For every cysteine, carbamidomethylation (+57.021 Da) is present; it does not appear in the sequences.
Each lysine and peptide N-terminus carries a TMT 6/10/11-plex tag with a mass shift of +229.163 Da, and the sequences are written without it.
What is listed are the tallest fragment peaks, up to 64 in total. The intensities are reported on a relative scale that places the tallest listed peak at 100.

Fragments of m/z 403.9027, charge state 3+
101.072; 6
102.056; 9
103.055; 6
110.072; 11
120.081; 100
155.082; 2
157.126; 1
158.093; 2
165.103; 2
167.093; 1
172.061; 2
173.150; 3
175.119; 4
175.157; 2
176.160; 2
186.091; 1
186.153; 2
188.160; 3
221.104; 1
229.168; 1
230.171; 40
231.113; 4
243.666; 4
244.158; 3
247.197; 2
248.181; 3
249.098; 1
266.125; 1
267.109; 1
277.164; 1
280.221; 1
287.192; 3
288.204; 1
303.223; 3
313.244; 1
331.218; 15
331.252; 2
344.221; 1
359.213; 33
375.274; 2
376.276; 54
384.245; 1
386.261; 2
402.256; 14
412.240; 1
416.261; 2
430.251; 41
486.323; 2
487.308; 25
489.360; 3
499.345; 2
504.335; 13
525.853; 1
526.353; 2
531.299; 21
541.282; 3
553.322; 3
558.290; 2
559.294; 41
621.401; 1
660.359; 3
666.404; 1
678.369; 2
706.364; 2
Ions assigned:
y1 +K 376.276
b2 +VG 386.261
b3 +T 487.308
y2-H2O++ 244.158
y4-NH3 706.364
Imm-E 102.056
intact tag 230.171
Candidate sequences:
1. VGTMSEK (confidence 75%)
Measured neutral mass: 1208.686 Da

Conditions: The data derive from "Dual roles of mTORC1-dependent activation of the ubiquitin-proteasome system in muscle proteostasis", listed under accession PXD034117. This sample is of Mus musculus origin. Conditions of this sample: material: skeletal muscle. Protein digestion was performed with trypsin. The experiment used Q Exactive HF as its mass spectrometer.